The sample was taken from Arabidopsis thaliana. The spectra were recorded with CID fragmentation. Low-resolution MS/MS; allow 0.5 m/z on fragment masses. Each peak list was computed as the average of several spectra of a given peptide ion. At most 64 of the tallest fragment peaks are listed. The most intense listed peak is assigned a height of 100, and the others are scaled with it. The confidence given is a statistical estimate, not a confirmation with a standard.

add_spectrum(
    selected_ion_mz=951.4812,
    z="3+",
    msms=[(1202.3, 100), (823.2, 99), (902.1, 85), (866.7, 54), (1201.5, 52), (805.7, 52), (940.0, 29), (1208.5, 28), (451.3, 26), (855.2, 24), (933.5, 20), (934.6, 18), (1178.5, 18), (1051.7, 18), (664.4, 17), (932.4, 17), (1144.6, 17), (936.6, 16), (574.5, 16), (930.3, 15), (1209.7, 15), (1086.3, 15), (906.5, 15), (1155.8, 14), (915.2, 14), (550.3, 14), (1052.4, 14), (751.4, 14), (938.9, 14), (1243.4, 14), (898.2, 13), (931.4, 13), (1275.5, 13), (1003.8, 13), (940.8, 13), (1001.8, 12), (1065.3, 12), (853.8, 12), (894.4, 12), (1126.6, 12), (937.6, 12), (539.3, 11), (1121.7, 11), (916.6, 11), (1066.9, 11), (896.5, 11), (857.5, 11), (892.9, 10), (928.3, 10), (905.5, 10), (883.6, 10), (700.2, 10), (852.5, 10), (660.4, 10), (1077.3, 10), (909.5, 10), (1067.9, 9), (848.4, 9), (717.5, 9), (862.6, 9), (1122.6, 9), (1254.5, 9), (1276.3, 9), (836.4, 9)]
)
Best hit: (itraq8)-VSSTETGVIFGNIVYETSNVM(ox)ER
Reliability: 0.90
Formula: C116[13C]7H198N31[15N]O43S
Intensity explained: 24%
Bonds covered: 10 of 22
Ions assigned: [(451.3, "y3"), (550.3, "y4"), (664.4, "y5"), (751.4, "y6"), (805.7, "b13²⁺"), (852.5, "y7"), (855.2, "b14²⁺"), (909.5, "b6"), (936.6, "b15²⁺"), (1051.7, "b17²⁺"), (1126.6, "y9-H2O"), (1144.6, "y9"), (1201.5, "b20²⁺"), (1275.5, "b21²⁺")]